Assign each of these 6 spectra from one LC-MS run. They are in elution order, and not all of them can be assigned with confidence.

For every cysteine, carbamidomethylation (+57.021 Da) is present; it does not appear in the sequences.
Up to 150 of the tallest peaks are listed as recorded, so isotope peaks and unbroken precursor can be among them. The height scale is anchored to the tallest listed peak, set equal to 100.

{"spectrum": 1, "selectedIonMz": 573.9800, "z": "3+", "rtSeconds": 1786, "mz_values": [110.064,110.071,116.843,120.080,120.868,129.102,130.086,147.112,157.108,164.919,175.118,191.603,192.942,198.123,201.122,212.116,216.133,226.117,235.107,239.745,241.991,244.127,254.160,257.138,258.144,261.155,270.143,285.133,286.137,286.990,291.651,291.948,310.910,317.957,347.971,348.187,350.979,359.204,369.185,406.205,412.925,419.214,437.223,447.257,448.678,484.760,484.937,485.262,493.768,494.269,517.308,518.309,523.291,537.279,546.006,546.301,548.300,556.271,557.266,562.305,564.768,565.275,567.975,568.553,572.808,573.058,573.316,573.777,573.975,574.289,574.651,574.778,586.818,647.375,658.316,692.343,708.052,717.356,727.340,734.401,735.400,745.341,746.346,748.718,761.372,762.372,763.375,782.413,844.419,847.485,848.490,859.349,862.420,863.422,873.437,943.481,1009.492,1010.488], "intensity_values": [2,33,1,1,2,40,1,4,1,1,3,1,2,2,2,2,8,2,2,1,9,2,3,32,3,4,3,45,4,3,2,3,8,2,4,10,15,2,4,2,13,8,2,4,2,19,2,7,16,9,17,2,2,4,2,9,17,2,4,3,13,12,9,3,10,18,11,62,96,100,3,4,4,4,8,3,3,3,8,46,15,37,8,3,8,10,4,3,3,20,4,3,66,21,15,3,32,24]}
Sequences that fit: {"RPDTSTSKISVTVSNK": "99%"}
Modifications: none
Mass error: +1.1 ppm
Protein match: Uncharacterized protein C19orf47 (C19orf47, Q8N9M1)
Precursor neutral mass: 1718.918 Da
Assigned peaks:
ion	m/z
y1-H2O	129.10
y1-NH3	130.09
y1	147.11
y2-NH3	244.13
b2	254.16
y2	261.16
y3	348.19
b3	369.19
b8(2+)	437.22
y4	447.26
b9-H2O(2+)	484.76
b9-H2O(2+) 13C	485.26
b9(2+)	493.77
b9(2+) 13C	494.27
y10-NH3(2+)	523.29
b10(2+)	537.28
y5	548.30
b5	557.27
parent-H2O(3+)	567.98
parent(3+)	573.98
b11(2+)	586.82
y6	647.38
b6	658.32
b7-H2O	727.34
y7	734.40
y7 13C	735.40
b7	745.34
b7 13C	746.35
y15(2+)	782.41
y8	847.49
y8 13C	848.49
b8	873.44

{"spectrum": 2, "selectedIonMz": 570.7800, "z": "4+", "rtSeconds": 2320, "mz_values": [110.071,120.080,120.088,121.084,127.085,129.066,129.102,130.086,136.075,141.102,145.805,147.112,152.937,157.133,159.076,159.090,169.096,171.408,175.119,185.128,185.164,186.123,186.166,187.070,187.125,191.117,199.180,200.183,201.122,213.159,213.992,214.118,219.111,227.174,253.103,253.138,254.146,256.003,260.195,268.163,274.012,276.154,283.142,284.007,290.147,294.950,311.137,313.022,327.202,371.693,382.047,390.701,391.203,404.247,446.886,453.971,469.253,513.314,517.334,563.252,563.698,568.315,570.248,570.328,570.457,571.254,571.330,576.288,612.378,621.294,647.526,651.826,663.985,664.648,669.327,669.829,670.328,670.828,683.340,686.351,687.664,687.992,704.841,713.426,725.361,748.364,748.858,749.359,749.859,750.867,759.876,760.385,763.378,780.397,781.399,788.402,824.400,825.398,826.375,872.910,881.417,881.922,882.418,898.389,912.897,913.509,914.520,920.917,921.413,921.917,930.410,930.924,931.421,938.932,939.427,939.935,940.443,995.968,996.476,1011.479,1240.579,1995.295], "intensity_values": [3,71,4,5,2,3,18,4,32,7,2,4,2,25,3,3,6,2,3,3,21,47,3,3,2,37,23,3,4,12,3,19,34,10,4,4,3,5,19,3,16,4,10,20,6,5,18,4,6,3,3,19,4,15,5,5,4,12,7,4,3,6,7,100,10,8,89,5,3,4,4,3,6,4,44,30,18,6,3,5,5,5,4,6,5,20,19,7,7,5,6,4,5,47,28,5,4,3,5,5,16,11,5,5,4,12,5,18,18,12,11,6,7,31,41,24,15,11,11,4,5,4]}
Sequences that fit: {"FAALDNEEEDKEEEIIKEK with an M+1 precursor": "90%"}
Modifications: none
Protein match: ATP-binding cassette sub-family F member 1 (ABCF1, Q8NE71)
Precursor neutral mass: 2279.091 Da (M+1 peak)
Assigned peaks:
ion	m/z
Imm-F	120.08
Imm-F 13C	121.08
y1-H2O	129.10
y1-NH3	130.09
y1	147.11
a2	191.12
b2	219.11
y2	276.15
b3	290.15
y3	404.25
y4	517.33
y16(3+)	663.99
y11-H2O(2+)	686.35
y17(3+)	687.66
y17(3+) 13C	687.99
y12(2+)	759.88
y12(2+) 13C	760.39
y13(2+)	824.40
y14-NH3(2+)	872.91
y14(2+)	881.42
y14(2+) 13C	881.92
y14(2+) 13C2	882.42
y15-NH3(2+)	930.41
y15(2+)	938.93
y15(2+) 13C	939.43
y15(2+) 13C2	939.94
y15(2+) 13C3	940.44

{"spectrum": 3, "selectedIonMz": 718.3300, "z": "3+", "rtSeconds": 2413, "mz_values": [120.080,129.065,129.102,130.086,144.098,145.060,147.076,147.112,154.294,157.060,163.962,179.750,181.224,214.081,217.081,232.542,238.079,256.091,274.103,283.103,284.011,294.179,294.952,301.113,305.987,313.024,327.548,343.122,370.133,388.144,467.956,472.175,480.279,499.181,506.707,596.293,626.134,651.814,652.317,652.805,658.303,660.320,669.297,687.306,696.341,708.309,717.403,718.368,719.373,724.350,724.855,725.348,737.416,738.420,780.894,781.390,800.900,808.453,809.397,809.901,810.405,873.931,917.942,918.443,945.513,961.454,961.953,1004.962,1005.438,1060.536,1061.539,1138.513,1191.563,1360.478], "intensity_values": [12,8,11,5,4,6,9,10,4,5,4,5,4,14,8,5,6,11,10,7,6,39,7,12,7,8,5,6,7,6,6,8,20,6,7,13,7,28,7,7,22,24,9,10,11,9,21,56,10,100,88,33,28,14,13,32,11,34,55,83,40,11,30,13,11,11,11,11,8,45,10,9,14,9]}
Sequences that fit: {"GSSSSEGLGAQMDHAGTVSVFK with an M+1 precursor": "60%", "GSSSSEGLGAQ(deam)MDHAGTVSVFK": "30%"}
The extra dalton could be deamidation or an isotope peak.
Protein match: Uncharacterized protein C19orf47 (C19orf47, Q8N9M1)
Precursor neutral mass: 2151.968 Da (M+1 peak)
Assigned peaks (top candidate):
ion	m/z
Imm-F	120.08
GA internal	129.07
y1-H2O	129.10
y1-NH3	130.09
b2	145.06
y1	147.11
b3-H2O	214.08
SE internal	217.08
SEG-H2O internal	256.09
SEG internal	274.10
y2	294.18
b4-H2O	301.11
b5-H2O	388.14
y4	480.28
y11(2+)	596.29
y12-NH3(2+)	651.81
y12-NH3(2+) 13C	652.32
y12(2+)	660.32
y14(2+)	724.35
y14(2+) 13C	724.86
y7	737.42
y7 13C	738.42
y15(2+)	780.89
y15(2+) 13C	781.39
y8	808.45
y16(2+)	809.40
y16(2+) 13C	809.90
y16(2+) 13C2	810.41
y17(2+)	873.93
y9	945.51
y10	1060.54
y10 13C	1061.54
y11	1191.56

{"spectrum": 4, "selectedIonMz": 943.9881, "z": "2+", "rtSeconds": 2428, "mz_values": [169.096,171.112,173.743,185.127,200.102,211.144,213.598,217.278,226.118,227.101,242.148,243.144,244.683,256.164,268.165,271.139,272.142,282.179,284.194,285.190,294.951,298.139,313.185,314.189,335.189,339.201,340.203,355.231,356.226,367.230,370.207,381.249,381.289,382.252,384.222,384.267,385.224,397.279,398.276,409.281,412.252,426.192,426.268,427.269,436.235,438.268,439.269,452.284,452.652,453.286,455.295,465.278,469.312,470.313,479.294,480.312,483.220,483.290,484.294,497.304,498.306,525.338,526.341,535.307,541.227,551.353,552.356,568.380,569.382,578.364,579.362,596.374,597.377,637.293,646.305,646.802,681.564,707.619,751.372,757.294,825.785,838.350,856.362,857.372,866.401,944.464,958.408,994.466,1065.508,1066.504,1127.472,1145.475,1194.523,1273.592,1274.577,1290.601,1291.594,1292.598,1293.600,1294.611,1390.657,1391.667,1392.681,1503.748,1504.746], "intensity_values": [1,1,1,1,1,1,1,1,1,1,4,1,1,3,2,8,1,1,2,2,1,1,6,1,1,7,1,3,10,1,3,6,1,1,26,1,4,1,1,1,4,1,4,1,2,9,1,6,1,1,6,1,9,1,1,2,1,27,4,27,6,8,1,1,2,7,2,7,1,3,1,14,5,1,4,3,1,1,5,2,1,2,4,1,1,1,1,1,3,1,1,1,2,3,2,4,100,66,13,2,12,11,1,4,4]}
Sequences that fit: {"LGAAALVPEAQDSQ(deam)VTSTK": "90%", "LGAAALVPEAQ(deam)DSQVTSTK": "5%"}
These differ only in where the modification sits.
Modifications: deamidation on Q14
Mass error: -0.9 ppm
Protein match: Uncharacterized protein C19orf47 (C19orf47, Q8N9M1)
Precursor neutral mass: 1885.962 Da
Assigned peaks (top candidate):
ion	m/z
b2	171.11
AL internal	185.13
AQ internal	200.10
PE internal	227.10
b3	242.15
AAL internal	256.16
GAAA internal	271.14
GAAA internal 13C	272.14
ALV internal	284.19
a4	285.19
PEA internal	298.14
b4	313.19
b4 13C	314.19
y3	335.19
AALV internal	355.23
a5	356.23
ALVP internal	381.25
ALVP internal 13C	382.25
b5	384.22
b5 13C	385.22
y4	436.24
a6	469.31
a6 13C	470.31
b6-H2O	479.29
b6	497.30
b6 13C	498.31
y5	535.31
a7	568.38
a7 13C	569.38
b7-H2O	578.36
b7-H2O 13C	579.36
b7	596.37
b7 13C	597.38
y12-H2O(2+)	637.29
y12(2+)	646.31
y12(2+) 13C	646.80
y7	751.37
y8	866.40
y9	994.47
y10	1065.51
y10 13C	1066.50
y12-H2O	1273.59
y12-NH3	1274.58
y12	1291.59
y12 13C	1292.60
y12 13C2	1293.60
y12 13C3	1294.61
y13	1390.66
y13 13C	1391.67
y13 13C2	1392.68
y14	1503.75
y14 13C	1504.75

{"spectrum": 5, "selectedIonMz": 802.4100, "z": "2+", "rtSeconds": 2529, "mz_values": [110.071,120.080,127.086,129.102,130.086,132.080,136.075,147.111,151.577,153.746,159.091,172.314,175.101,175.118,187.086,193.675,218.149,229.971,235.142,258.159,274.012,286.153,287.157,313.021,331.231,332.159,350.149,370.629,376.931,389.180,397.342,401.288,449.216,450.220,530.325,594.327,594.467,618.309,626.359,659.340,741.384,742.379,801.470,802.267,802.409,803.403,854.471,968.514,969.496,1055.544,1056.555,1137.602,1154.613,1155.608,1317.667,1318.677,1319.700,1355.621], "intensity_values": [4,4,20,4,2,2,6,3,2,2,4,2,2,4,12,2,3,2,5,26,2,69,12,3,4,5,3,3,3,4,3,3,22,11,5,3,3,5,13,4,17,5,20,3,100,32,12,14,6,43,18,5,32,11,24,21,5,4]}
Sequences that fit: {"VWYVSNIDGTHIAK with an M+1 precursor": "90%"}
Modifications: none
Protein match: Glucose-6-phosphate isomerase (GPI, P06744)
Precursor neutral mass: 1602.805 Da (M+1 peak)
Assigned peaks:
ion	m/z
Imm-H	110.07
y1-H2O	129.10
y1-NH3	130.09
Imm-Y	136.08
y1	147.11
Imm-W	159.09
y2	218.15
a2	258.16
b2	286.15
b2 13C	287.16
y3	331.23
WY internal	350.15
b3	449.22
b3 13C	450.22
y6	626.36
y12(2+)	659.34
y7	741.38
y8	854.47
y9	968.51
y10	1055.54
y10 13C	1056.56
y11	1154.61
y11 13C	1155.61
y12	1317.67
y12 13C	1318.68

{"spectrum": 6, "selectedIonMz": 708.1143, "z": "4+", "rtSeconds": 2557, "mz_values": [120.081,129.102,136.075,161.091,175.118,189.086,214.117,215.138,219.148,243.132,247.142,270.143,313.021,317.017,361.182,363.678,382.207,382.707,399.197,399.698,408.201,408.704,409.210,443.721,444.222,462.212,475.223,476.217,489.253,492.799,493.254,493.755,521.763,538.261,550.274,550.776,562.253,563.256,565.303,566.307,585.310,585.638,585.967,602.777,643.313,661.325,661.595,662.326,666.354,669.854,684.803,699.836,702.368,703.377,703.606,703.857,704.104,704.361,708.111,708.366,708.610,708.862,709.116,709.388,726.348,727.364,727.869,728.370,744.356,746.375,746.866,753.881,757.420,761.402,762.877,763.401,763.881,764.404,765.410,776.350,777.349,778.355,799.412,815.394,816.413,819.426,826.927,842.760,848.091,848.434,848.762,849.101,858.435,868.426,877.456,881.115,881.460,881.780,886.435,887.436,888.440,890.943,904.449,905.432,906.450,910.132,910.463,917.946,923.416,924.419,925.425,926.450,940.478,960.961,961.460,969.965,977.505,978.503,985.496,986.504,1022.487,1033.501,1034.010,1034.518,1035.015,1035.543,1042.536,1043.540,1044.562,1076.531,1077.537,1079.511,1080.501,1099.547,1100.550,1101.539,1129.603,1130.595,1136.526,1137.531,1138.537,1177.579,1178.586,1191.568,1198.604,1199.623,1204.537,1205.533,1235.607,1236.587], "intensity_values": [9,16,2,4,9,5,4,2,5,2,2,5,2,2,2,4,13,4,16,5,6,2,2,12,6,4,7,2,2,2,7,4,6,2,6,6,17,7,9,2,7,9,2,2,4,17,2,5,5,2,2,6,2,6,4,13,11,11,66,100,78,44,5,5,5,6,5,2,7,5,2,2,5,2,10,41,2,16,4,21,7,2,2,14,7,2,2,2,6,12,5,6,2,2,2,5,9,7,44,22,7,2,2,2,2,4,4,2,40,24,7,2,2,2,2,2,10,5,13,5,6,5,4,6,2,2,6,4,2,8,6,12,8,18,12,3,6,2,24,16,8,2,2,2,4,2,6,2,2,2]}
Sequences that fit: {"TSVFDRLGAETKADTTTGSKPTGVFSR": "99%"}
Modifications: none
Mass error: -0.8 ppm
Protein match: Uncharacterized protein C19orf47 (C19orf47, Q8N9M1)
Precursor neutral mass: 2828.428 Da
Assigned peaks:
ion	m/z
Imm-F	120.08
a2	161.09
y1	175.12
b2	189.09
b3-H2O	270.14
y7(2+)	382.21
y7(2+) 13C	382.71
y3	409.21
y5	565.30
y5 13C	566.31
y17(3+)	585.31
y13-NH3(2+)	661.33
y6	666.35
y13(2+)	669.85
parent-H2O(4+)	703.61
parent-NH3(4+)	703.86
parent-NH3(4+) 13C	704.10
parent-NH3(4+) 13C2	704.36
parent(4+)	708.11
parent(4+) 13C	708.37
y14(2+)	727.36
y14(2+) 13C	727.87
y14(2+) 13C2	728.37
b14(2+)	746.38
y15-H2O(2+)	753.88
y15(2+)	762.88
y7	763.40
y7 13C	764.40
y7 13C2	765.41
b7	819.43
y16(2+)	826.93
y24(3+)	848.09
y24(3+) 13C	848.43
y24(3+) 13C2	848.76
y24(3+) 13C3	849.10
b8-H2O	858.44
y17(2+)	877.46
y25(3+)	881.12
y26(3+)	910.13
y26(3+) 13C	910.46
b18-NH3(2+)	917.95
b18(2+)	926.45
b19-H2O(2+)	960.96
b19-H2O(2+) 13C	961.46
b19(2+)	969.97
y19(2+)	977.51
y10	1035.54
b10	1076.53
b10 13C	1077.54
b11	1177.58
b11 13C	1178.59

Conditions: The biological source of the sample is Homo sapiens. The peptides come from proteins digested with trypsin. The data were collected using HCD fragmentation.